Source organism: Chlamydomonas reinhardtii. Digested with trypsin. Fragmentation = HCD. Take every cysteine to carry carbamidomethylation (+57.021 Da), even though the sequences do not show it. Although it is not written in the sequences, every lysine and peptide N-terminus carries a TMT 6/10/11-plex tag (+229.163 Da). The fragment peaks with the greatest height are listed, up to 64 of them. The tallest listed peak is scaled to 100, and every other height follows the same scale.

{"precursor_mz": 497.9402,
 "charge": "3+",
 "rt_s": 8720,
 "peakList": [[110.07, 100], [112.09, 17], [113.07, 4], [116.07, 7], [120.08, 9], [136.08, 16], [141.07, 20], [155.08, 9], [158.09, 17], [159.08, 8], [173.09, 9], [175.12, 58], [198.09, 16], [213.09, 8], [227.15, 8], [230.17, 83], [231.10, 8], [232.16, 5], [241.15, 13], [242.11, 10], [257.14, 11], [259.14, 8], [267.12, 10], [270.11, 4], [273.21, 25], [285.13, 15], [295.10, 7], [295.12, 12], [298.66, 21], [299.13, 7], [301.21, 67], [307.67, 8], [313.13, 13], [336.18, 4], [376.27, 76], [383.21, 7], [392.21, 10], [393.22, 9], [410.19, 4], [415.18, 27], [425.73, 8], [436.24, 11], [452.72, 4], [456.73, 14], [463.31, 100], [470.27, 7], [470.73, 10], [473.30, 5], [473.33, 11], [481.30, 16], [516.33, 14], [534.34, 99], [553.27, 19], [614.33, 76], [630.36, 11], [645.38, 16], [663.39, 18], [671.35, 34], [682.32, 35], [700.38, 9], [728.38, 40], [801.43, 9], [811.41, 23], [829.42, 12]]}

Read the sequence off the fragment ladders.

In neutral form, the 3+ precursor at m/z 497.9402 has a mass of 1490.799 Da.

y ladder (C-terminus first), start = water + proton (19.018):
y1 376.27: +357.25 = K(+229.16)
y2 463.31: +87.04 = S
y3 534.34: +71.03 = A
y4 663.39: +129.05 = E
Subtracting the last y ion from MH+: 828.42 = a gap, left open

The b ions, taken from the N-terminus, build up from a proton (1.007):
b1 301.21: +300.20 = A with the terminal +229.16
b? 614.33: +313.12 = a gap, left open
b? 671.35: +57.02 = G
b? 728.38: +57.03 = G
b? 829.42: +101.04 = T

Combined: A<313.12>GGTEASK. These steps give only the mass of each gap.

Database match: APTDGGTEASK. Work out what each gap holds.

313.12 Da is PTD, whose residues add up to 313.127.
Whole peptide: calculated 1490.798 Da, measured 1490.799.

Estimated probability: 99%
Peak assignments:
mz,ion
141.07,internal GT-H2O
159.08,internal GT
213.09,internal TE-H2O
230.17,tag ion
231.10,internal TE
232.16,y2++
273.21,a1+
301.21,b1+
376.27,y1+
463.31,y2+
481.30,b3-H2O+
516.33,y3-H2O+
534.34,y3+
614.33,b4+
645.38,y4-H2O+
663.39,y4+
671.35,b5+
700.38,a6+
728.38,b6+
801.43,a7+
811.41,b7-H2O+
829.42,b7+